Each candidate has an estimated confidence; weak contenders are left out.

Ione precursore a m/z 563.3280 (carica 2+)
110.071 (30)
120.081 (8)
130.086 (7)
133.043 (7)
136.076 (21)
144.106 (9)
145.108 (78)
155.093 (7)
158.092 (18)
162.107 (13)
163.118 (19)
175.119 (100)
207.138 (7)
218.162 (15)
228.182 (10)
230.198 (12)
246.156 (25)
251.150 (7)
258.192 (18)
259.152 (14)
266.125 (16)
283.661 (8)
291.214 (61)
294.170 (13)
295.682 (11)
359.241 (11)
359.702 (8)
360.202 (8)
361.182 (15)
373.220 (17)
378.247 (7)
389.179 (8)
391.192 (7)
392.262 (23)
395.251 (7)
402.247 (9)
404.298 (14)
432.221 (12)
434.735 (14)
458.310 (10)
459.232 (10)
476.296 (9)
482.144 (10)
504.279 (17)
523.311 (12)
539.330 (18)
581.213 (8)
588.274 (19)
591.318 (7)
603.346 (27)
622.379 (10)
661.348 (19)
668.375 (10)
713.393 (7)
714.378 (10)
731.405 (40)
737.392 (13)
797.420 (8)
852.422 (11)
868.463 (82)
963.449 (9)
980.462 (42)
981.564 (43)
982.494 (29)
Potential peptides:
  (itraq4)-IHQVLTDR (0.99)
Elemental formula: C46[13C]3H84N15[15N]O14
Calculated mass: 1124.6424 Da
Precursor error: -0.8 ppm
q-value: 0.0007
Order taken from the database: T6-D7
Assignments:
110.07 → Imm-H
145.11 → cleaved tag
158.09 → y1-NH3
175.12 → y1
230.20 → a1
258.19 → b1
391.19 → y3
395.25 → b2
434.74 → y7++
504.28 → y4
523.31 → b3
603.35 → y5
622.38 → b4
713.39 → y6-H2O
714.38 → y6-NH3
731.41 → y6
868.46 → y7

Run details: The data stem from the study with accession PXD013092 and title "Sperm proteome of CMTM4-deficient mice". Sample origin: Mus musculus. Experimental condition: material: sperm; itraq mix: Cmtm4 knockout and wild type. For digestion, trypsin was used. For these measurements the instrument was Q Exactive.